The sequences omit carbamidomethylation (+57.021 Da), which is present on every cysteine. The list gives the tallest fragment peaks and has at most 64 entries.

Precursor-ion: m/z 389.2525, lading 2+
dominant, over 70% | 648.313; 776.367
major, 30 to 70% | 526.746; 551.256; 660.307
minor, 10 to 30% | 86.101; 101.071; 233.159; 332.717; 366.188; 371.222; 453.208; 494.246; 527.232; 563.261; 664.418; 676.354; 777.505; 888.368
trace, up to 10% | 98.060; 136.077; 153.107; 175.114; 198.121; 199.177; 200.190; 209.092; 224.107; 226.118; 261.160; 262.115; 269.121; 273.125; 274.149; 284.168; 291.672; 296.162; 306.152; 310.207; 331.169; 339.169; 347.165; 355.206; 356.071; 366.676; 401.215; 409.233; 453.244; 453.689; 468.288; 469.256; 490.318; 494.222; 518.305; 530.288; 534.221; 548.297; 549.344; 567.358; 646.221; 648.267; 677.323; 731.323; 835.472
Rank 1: IPVIAHK
How sure: 0.90
PTMs: none
Molecular formula: C37H64N10O8
Error: -0.5 ppm
Explained intensity: 8%
Bond coverage: 5 of 6
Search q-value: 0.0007
Order taken from the database: H6-K7
Fragment assignments: 284.168 -> y2, 310.207 -> b3, 332.717 -> y6++, 355.206 -> y3, 468.288 -> y4, 567.358 -> y5, 664.418 -> y6

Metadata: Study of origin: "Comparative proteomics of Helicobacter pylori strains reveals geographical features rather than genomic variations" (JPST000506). Recorded for this sample: organism: Helicobacter pylori. Protease used: trypsin.